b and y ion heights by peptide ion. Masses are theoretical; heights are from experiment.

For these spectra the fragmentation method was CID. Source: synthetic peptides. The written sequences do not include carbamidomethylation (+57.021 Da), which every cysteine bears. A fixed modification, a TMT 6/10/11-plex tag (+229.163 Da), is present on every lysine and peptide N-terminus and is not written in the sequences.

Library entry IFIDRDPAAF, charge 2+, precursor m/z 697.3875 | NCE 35
(237.123,0.01) (y2), (343.254,0.11) (b1), (405.213,0.05) (y4), (437.771,0.07) (b5++), (490.323,0.09) (b2),
(495.285,1.00) (b6++), (543.811,0.03) (b7++), (579.329,0.19) (b8++), (603.407,0.07) (b3), (614.848,0.38) (b9++),
(676.341,0.27) (y6), (718.434,0.35) (b4), (791.368,0.05) (y7), (874.535,0.02) (b5), (904.452,0.08) (y8),
(989.562,0.14) (b6), (1051.521,0.32) (y9), (1157.652,0.02) (b8), (1228.689,0.02) (b9)

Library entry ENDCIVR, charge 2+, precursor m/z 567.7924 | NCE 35
(175.119,0.15) (y1), (274.187,0.03) (y2), (331.668,0.05) (y5++), (359.213,0.11) (b1), (387.271,0.04) (y3),
(473.256,0.08) (b2), (547.302,1.00) (y4), (588.283,0.96) (b3), (662.329,0.06) (y5), (748.313,0.19) (b4),
(776.372,0.14) (y6), (861.397,0.36) (b5), (960.466,0.43) (b6)

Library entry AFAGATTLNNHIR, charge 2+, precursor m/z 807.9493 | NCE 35
(288.203,0.04) (y2), (301.207,0.42) (b1), (425.262,0.12) (y3), (434.243,0.03) (y7++), (448.276,0.75) (b2),
(519.313,0.58) (b3), (520.286,0.10) (y9++), (539.305,0.13) (y4), (548.797,0.01) (y10++), (576.334,0.39) (b4),
(584.315,0.04) (y11++), (647.371,0.43) (b5), (653.348,0.22) (y5), (657.849,0.13) (y12++), (664.351,0.33) (b11++),
(720.893,0.22) (b12++), (748.419,0.30) (b6), (766.432,0.33) (y6), (849.467,0.16) (b7), (867.480,0.22) (y7),
(962.551,0.13) (b8), (968.527,0.39) (y8), (1039.564,0.25) (y9), (1076.594,0.18) (b9), (1096.586,1.00) (y10),
(1167.623,0.72) (y11), (1190.637,0.28) (b10), (1314.691,0.72) (y12), (1327.696,0.18) (b11), (1440.780,0.21) (b12)

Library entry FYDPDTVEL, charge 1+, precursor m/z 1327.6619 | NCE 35
(377.239,0.01) (b1), (540.302,0.07) (b2), (655.329,1.00) (b3), (673.340,0.02) (y6), (867.409,0.37) (b5),
(951.431,0.01) (y8), (968.456,0.10) (b6), (1067.525,0.22) (b7), (1196.567,0.30) (b8)

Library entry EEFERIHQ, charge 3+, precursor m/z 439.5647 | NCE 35
(147.076,0.09) (y1), (277.164,0.02) (y4++), (284.135,0.02) (y2), (341.685,0.01) (y5++), (359.213,0.03) (b1),
(397.219,0.07) (y3), (415.219,0.21) (y6++), (460.737,0.13) (b5++), (479.741,0.02) (y7++), (488.255,0.09) (b2),
(517.279,0.13) (b6++), (553.320,0.01) (y4), (585.809,1.00) (b7++), (635.324,0.01) (b3), (764.366,0.02) (b4)

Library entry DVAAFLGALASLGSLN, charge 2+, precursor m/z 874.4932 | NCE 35
(345.197,0.11) (b1), (390.198,0.23) (y4), (444.266,0.14) (b2), (503.282,0.11) (y5), (515.303,0.17) (b3),
(586.340,0.37) (b4), (590.314,0.37) (y6), (661.352,0.54) (y7), (733.408,0.43) (b5), (774.436,0.54) (y8),
(845.473,0.26) (y9), (846.492,0.91) (b6), (902.494,0.29) (y10), (903.514,0.20) (b7), (974.551,0.86) (b8),
(1015.578,0.17) (y11), (1087.635,1.00) (b9), (1158.672,0.74) (b10), (1162.647,0.17) (y12), (1233.684,0.11) (y13),
(1245.704,0.29) (b11), (1304.721,0.03) (y14), (1358.788,0.49) (b12), (1415.810,0.06) (b13), (1502.842,0.06) (b14)

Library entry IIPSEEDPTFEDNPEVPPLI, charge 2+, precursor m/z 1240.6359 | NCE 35
(439.292,1.00) (y4), (456.338,0.02) (b2), (538.360,0.01) (y5), (764.455,0.05) (y7), (898.508,0.01) (b6),
(1013.535,0.04) (b7), (1122.568,0.02) (y10), (1211.636,0.01) (b9), (1358.704,0.03) (b10), (1467.737,0.01) (y13),
(1487.747,0.02) (b11), (1602.774,0.01) (b12), (1716.817,0.06) (b13)